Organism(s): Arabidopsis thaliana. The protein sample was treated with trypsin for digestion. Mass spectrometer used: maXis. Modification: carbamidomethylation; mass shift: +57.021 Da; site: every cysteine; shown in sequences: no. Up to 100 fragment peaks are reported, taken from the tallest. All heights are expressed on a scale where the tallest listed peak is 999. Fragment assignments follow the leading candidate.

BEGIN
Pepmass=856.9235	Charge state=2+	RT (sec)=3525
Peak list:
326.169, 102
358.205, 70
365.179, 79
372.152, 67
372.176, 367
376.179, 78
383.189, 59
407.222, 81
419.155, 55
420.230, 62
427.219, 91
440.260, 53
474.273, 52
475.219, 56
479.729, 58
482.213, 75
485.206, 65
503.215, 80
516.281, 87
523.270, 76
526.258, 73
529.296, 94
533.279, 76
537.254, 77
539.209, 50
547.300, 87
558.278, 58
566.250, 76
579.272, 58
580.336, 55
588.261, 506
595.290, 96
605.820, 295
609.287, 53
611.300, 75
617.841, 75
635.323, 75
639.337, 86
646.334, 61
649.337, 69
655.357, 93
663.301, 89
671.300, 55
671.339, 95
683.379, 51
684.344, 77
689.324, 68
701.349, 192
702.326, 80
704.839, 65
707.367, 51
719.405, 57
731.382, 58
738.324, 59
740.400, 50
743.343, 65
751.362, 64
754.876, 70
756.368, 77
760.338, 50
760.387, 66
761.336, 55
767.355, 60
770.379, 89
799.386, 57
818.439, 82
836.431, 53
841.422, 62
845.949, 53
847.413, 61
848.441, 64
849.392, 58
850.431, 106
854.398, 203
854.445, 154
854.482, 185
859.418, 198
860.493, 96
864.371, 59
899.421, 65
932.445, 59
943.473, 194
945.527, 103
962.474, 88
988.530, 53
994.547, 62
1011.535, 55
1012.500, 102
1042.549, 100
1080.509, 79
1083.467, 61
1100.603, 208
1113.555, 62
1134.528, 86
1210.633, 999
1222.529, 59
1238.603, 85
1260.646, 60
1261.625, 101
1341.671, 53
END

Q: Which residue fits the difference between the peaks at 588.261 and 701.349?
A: The interval measures 113.088 and matches leucine or isoleucine (L/I), residue mass 113.084.

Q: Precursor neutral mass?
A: Multiplying (m/z − 1.00728) by 2 gives a neutral mass of 1711.832 Da.

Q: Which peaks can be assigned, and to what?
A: 376.179 y3 +NDK | 588.261 y5 +PD | 701.349 y6 +L | 943.473 y8 +EI | 1042.549 y9 +V | 1210.633 y11 +PA | 605.820 y11²⁺ | 1341.671 y12 +M | 671.339 y12²⁺ | 372.176 b3 +ELE | 503.215 b4 +M | 671.300 b6 +PA | 770.379 b7 +V | 899.421 b8 +E | 1012.500 b9 +I | 485.206 b4-H2O | 475.219 a4 | 326.169 int. LPD

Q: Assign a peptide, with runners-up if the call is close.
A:
1. ELEMPAVEILPDNDK [almost certain]